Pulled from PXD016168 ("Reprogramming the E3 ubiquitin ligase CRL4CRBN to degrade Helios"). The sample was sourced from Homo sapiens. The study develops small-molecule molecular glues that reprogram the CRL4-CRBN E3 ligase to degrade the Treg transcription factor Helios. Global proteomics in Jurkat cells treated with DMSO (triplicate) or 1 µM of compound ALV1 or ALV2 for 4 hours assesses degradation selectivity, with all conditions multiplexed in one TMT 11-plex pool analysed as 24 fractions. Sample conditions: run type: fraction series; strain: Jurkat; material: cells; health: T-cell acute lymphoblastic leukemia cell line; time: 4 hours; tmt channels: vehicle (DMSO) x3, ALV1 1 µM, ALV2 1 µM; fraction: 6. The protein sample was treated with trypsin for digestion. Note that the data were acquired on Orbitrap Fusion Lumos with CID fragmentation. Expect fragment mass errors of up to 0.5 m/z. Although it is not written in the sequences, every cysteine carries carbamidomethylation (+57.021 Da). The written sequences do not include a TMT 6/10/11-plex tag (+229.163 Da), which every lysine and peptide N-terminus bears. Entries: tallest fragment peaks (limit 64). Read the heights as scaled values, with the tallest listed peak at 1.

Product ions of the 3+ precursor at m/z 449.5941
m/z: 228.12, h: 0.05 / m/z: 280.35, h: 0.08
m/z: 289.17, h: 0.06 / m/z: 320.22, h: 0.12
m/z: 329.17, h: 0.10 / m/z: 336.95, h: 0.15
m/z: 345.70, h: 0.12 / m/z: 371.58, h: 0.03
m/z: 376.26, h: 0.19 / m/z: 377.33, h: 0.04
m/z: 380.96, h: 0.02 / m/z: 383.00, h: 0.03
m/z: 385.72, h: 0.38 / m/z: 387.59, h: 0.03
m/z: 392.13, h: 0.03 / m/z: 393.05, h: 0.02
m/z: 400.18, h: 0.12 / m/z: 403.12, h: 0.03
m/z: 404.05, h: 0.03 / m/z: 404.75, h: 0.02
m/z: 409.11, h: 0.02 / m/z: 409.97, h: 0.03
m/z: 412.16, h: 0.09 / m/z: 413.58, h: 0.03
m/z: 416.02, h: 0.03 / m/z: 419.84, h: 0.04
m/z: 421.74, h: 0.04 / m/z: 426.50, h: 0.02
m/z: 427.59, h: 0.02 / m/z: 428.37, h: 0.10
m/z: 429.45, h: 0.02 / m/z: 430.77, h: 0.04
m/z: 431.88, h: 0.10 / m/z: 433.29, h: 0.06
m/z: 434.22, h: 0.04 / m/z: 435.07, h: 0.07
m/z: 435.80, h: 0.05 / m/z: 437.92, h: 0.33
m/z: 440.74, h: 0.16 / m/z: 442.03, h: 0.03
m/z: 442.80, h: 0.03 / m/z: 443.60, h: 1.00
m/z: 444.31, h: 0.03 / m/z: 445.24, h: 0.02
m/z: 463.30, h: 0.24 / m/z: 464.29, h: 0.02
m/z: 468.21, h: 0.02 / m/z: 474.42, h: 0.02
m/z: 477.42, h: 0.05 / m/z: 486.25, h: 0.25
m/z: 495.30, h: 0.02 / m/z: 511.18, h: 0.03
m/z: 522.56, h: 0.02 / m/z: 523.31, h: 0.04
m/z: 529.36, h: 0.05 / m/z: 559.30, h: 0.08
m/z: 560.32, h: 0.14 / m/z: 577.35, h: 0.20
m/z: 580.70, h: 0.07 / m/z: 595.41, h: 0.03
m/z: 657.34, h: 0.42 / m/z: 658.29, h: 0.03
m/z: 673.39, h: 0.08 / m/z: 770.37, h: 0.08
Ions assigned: 320.22 b4-H2O(2+) | 329.17 b4(2+) | 336.95 y4-H2O(2+) | 345.70 y4(2+) | 376.26 y1 | 377.33 y1 iso1 | 385.72 b5(2+) | 443.60 parent-H2O(3+) | 463.30 y2 | 464.29 y2 iso1 | 486.25 b7(2+) | 529.36 b3 | 559.30 y3-H2O | 560.32 y3-NH3 | 577.35 y3 | 657.34 b4 | 658.29 b4 iso1 | 673.39 y4-NH3 | 770.37 b5
Putative IDs:
- DPSQLNSK - 0.99
PTMs: only the fixed ones | Chemical formula: C52[13C]8H101N13[15N]2O19 | Intensity explained: 62% | Bonds covered: 5 of 7 | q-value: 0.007 | Taxon: Homo sapiens | Observed mass: 1345.760 Da